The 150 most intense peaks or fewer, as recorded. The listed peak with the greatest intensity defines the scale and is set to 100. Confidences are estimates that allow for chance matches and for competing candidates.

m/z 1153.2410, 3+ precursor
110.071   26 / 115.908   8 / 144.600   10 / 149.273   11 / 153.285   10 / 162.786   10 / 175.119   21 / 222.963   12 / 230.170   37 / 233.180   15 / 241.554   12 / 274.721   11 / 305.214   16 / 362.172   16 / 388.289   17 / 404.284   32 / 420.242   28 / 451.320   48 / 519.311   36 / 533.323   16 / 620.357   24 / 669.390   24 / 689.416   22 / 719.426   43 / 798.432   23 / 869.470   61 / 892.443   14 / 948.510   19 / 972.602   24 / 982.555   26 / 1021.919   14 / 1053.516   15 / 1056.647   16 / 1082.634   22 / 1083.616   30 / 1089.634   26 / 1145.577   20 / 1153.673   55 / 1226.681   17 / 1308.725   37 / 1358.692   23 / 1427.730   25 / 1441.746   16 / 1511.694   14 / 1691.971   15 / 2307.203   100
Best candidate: [+304.2071]-VDTVNNM[+15.9949]ADELINSGHSDAATIAEW[+31.9898]K[+304.2071] (weak, 40%)
Measured neutral mass: 3456.701 Da
Matched peaks: y1 451.320, y2 669.390, y3 798.432, y4 869.470, y5 982.555, y10 1427.730, b1 404.284, b2 519.311, b3 620.357, b4 719.426, immonium H 110.071, cleaved tag 305.214

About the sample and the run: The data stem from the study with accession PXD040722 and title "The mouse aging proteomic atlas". Source organism: Mus musculus. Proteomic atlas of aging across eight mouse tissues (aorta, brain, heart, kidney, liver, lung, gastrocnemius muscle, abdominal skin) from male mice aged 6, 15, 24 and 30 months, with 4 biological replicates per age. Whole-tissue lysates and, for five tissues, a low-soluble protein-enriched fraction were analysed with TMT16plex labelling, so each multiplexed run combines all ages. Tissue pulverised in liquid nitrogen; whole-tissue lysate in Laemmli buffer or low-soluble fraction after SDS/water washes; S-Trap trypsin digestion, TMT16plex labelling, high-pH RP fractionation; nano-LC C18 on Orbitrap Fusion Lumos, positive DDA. Proteins were digested with trypsin. Instrument used: Orbitrap Fusion Lumos.